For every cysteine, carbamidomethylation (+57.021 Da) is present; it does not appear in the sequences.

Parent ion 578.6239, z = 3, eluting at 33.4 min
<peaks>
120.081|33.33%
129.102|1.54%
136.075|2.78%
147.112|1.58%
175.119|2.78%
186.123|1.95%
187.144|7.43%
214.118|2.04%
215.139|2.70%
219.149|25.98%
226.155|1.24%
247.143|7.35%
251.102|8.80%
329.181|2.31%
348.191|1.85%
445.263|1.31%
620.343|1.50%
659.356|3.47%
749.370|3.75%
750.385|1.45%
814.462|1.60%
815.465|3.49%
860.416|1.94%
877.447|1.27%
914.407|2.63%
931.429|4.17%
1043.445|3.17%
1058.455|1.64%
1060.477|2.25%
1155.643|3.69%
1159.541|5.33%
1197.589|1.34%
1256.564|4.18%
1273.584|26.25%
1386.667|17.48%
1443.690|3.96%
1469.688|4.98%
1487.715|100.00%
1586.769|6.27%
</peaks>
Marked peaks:
| m/z | ion |
|---|---|
| 120.08 | Imm-F |
| 175.12 | y_1 |
| 186.12 | internal-NV-CO |
| 187.14 | internal-TI-CO |
| 214.12 | internal-NV |
| 215.14 | internal-TI |
| 219.15 | a_2 |
| 247.14 | b_2 |
| 329.18 | internal-TIN |
| 348.19 | b_3 |
| 445.26 | y_3 |
| 914.41 | y_7-NH3 |
| 931.43 | y_7 |
| 1043.45 | y_8-NH3 |
| 1060.48 | y_8 |
| 1159.54 | y_9 |
| 1256.56 | y_10-NH3 |
| 1273.58 | y_10 |
| 1386.67 | y_11 |
| 1487.72 | y_12 |
| 1586.77 | y_13 |
Best match: FVTINVENNEENRR
Confidence in the match: high
Formula: C72H116N24O26
Monoisotopic mass: 1732.8493 Da
Error: +0.4 ppm
Intensity explained: 84%
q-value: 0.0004

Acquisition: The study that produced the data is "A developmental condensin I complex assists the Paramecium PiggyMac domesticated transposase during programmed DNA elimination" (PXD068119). Sampled organism(s): Paramecium tetraurelia. Cleaved with trypsin. Measurements were performed with timsTOF Pro 2 as the instrument.